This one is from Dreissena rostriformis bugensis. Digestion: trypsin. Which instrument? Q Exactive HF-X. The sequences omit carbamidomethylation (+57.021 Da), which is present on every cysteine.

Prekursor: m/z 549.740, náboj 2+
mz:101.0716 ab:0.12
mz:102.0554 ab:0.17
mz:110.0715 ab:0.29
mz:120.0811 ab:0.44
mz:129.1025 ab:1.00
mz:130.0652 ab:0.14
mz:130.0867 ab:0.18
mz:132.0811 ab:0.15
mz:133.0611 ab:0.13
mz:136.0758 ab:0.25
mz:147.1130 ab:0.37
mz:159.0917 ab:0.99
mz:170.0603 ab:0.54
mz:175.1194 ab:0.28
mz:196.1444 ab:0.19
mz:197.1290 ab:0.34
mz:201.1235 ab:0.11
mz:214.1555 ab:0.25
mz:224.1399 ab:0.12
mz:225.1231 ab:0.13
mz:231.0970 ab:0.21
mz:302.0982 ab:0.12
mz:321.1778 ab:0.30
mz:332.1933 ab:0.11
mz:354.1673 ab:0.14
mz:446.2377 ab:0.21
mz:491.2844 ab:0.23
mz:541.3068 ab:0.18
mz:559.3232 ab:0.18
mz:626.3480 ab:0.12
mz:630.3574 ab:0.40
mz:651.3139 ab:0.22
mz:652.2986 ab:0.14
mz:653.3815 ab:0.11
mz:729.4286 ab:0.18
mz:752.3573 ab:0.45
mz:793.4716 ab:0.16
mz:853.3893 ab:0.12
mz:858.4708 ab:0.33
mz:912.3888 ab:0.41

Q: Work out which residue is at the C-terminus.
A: The residue is lysine (K).

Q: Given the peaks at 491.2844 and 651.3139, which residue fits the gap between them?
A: Taking the difference yields 160.0295, in agreement with cysteine (C) with carbamidomethylation, residue mass 160.0306.

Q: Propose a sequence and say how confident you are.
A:
1. WCTCGLSSK	99%

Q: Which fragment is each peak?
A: 129.1025 = y1-H2O | 159.0917 = W immonium | 752.3573 = y7 | 912.3888 = y8 | 147.1130 = y1 | 321.1778 = y3 | 491.2844 = y5 | 651.3139 = y6 | 130.0867 = y1-NH3

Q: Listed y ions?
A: y1, y3, y5, y6, y7 and y8.

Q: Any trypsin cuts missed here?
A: No site was missed.